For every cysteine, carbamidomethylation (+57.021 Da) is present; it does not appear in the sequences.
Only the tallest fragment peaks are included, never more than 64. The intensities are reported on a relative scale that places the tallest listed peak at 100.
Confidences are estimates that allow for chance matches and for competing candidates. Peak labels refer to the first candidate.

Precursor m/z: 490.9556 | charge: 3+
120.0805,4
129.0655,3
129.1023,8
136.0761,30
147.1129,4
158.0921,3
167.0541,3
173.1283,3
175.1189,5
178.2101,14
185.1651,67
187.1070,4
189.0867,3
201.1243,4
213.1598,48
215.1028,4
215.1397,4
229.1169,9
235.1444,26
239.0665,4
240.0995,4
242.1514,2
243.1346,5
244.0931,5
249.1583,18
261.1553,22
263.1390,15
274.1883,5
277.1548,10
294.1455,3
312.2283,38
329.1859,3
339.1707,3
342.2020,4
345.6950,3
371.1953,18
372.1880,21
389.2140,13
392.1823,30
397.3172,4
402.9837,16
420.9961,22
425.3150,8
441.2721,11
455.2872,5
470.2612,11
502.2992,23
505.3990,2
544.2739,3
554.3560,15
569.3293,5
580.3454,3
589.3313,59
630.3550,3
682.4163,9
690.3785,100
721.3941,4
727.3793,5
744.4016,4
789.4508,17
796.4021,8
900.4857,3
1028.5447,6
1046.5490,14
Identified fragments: 690.3785 is y6; 185.1651 is a2; 589.3313 is y5; 213.1598 is b2; 312.2283 is b3; 502.2992 is y4; 261.1553 is y2; 372.1880 is y3-NH3; 371.1953 is int IEQ; 789.4508 is y7; 554.3560 is b5; 1046.5490 is y9; 389.2140 is y3; 470.2612 is int VIEQ; 441.2721 is int VVIE; 682.4163 is b6; 129.1023 is y1-H2O; 425.3150 is b4; 1028.5447 is y9-H2O; 243.1346 is int IE; 342.2020 is int VIE; 147.1129 is y1; 201.1243 is int VT; 215.1397 is int IE-CO; 397.3172 is a4; 900.4857 is y8-NH3; 173.1283 is int VT-CO; 189.0867 is int TS; 345.6950 is y6++; 242.1514 is int LQ
ID: LVVIEQVTSLQNK (prob. 99%)
PTMs: none | Formula: C65H115N17O21 | Mass error: -0.3 ppm | Intensity explained: 66% | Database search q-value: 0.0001 | Observed mass: 1469.845 Da | Order not fixed by the main ion series: L1-V2

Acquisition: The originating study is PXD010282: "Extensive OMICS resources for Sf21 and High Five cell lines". Species in the dataset: Spodoptera frugiperda and Trichoplusia ni. The sample: strain: High Five; material: cells; extract: tryptic peptides, high pH reversed-phase prefractionated; method: MaxQuant Andromeda peak list, HCD FTMS. Proteolytic enzyme: trypsin. These are deconvoluted peaks, so an ion of higher charge, the precursor included, can appear at its 1+ m/z.